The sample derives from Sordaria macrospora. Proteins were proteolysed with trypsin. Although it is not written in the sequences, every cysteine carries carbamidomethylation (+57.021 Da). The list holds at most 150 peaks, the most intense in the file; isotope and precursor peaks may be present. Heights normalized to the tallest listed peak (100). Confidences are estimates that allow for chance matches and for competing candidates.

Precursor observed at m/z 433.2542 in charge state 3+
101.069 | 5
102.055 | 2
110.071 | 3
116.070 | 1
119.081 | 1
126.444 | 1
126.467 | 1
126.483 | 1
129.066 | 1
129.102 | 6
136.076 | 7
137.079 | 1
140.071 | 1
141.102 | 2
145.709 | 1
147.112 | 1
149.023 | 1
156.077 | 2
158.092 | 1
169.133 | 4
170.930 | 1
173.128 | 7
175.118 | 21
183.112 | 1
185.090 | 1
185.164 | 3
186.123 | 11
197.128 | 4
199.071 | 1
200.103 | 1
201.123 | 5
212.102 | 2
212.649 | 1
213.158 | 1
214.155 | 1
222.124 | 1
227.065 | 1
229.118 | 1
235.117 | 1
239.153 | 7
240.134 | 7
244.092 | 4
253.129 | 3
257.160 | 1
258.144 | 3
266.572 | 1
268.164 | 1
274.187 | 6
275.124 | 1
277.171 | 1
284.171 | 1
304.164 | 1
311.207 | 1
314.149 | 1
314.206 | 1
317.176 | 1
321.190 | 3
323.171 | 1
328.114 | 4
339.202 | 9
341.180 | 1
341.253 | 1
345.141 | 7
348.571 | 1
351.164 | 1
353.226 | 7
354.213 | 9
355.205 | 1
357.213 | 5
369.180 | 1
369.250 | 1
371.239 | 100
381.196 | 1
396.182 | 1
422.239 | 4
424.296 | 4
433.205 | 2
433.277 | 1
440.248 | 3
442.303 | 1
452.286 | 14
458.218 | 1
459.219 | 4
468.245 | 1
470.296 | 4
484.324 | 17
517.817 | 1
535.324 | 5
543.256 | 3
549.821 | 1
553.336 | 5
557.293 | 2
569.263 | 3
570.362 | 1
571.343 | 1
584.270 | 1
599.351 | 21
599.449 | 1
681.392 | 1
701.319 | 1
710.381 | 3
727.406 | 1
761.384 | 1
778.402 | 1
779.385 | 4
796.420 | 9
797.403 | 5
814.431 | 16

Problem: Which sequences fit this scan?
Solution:
* EKVITQDIPVR - almost certain, 99%

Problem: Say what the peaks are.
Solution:
mz,ion
101.069,immonium Q
102.055,a1+
158.092,y1-NH3+
169.133,internal PV-CO
175.118,y1+
185.164,internal VI-CO
186.123,y3++
197.128,internal PV
201.123,internal DI-CO
213.158,internal VI
229.118,internal DI
240.134,b2-H2O+
244.092,internal QD
257.160,y2-NH3+
258.144,b2+
274.187,y2+
277.171,b5-H2O++
314.206,internal VIT
339.202,b3-H2O+
341.253,internal KVI
345.141,internal TQD
353.226,y3-H2O+
354.213,y3-NH3+
355.205,y6-H2O++
357.213,b3+
371.239,y3+
442.303,a4+
452.286,b4-H2O+
470.296,b4+
484.324,y4+
553.336,b5-H2O+
571.343,b5+
599.351,y5+
681.392,b6-H2O+
710.381,y6-NH3+
727.406,y6+
796.420,b7-H2O+
797.403,b7-NH3+
814.431,b7+